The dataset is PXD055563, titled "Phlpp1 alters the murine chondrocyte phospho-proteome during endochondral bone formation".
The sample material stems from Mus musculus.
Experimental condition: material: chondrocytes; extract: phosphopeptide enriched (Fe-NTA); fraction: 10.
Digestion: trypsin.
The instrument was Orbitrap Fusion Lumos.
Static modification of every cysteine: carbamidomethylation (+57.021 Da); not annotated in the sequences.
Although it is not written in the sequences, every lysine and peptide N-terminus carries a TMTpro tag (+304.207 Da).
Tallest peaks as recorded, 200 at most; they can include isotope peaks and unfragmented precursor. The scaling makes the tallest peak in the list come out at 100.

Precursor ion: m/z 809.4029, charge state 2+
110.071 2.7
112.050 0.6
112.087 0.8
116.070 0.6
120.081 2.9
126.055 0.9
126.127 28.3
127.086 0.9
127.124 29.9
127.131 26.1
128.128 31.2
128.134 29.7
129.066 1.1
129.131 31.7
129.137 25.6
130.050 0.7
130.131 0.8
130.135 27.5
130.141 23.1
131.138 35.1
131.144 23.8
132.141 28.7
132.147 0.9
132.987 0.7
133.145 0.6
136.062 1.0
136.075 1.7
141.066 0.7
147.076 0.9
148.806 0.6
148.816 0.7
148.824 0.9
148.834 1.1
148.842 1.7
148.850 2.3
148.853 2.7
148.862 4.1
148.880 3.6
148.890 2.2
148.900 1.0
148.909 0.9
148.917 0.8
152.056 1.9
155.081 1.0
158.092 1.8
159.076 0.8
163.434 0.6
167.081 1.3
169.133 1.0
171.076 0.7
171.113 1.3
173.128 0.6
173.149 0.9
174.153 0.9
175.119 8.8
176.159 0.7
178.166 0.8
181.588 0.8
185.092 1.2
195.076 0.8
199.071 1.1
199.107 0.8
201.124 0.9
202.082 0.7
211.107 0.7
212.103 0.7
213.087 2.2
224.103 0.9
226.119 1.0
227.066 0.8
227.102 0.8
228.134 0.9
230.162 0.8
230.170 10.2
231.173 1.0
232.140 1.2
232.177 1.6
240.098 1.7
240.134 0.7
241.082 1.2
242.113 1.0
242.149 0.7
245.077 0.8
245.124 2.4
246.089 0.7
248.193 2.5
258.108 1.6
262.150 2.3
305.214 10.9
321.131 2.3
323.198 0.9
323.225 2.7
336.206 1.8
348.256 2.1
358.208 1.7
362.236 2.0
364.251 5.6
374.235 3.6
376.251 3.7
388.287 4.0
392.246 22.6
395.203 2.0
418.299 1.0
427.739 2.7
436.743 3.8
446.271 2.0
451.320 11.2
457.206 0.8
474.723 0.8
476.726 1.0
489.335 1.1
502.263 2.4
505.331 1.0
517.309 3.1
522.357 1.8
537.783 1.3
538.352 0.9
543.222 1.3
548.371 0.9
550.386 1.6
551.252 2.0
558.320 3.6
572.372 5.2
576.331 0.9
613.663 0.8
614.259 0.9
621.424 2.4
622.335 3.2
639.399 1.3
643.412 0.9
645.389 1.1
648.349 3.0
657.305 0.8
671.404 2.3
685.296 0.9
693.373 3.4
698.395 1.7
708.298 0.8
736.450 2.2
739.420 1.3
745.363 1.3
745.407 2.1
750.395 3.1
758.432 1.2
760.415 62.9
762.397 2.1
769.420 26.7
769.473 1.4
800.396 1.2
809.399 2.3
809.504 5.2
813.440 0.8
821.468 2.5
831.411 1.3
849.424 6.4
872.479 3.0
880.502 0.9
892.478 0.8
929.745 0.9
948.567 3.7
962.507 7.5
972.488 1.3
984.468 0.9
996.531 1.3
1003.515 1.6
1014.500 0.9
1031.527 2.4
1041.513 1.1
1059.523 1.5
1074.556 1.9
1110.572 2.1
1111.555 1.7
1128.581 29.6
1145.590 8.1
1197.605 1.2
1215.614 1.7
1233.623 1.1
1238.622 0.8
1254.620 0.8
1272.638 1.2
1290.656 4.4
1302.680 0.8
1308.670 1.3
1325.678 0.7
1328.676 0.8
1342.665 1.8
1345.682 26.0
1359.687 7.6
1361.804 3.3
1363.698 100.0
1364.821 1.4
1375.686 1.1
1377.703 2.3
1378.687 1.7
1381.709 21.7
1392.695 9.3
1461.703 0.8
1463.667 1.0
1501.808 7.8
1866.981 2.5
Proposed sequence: SPS[Phospho]ISNMAALSR [98%]
Precursor mass error: -0.3 ppm
Share of listed intensity explained: 55%
Cleavages seen: 9 of 11
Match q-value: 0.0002
Taxon: Mus musculus
Order not shown by the fragments: P2-S3, A9-L10
Fragment annotation: 112.087 [immonium R-NH3], 126.127 [tag reporter], 127.124 [tag reporter], 127.131 [tag reporter], 128.128 [tag reporter], 128.134 [tag reporter], 129.131 [tag reporter], 129.137 [tag reporter], 130.131 [tag reporter], 130.135 [tag reporter], 130.141 [tag reporter], 131.138 [tag reporter], 131.144 [tag reporter], 132.141 [tag reporter], 132.147 [tag reporter], 133.145 [tag reporter], 158.092 [y(1)-NH3], 175.119 [y(1)], 245.124 [y(2)-NH3], 262.150 [y(2)], 305.214 [tag ion], 358.208 [y(3)-NH3], 364.251 [a(1)], 392.246 [b(1)], 446.271 [y(4)], 517.309 [y(5)], 558.320 [b(3)-H3PO4], 648.349 [y(6)], 671.404 [b(4)-H3PO4], 745.363 [y(7)-NH3], 758.432 [b(5)-H3PO4], 760.415 [precursor-H3PO4++], 762.397 [y(7)], 800.396 [precursor-H2O++], 809.399 [precursor++], 831.411 [y(8)-H2O], 849.424 [y(8)], 872.479 [b(6)-H3PO4], 962.507 [y(9)], 1003.515 [b(7)-H3PO4], 1031.527 [y(10)-H3PO4], 1074.556 [b(8)-H3PO4], 1128.581 [y(11)-H3PO4], 1145.590 [b(9)-H3PO4]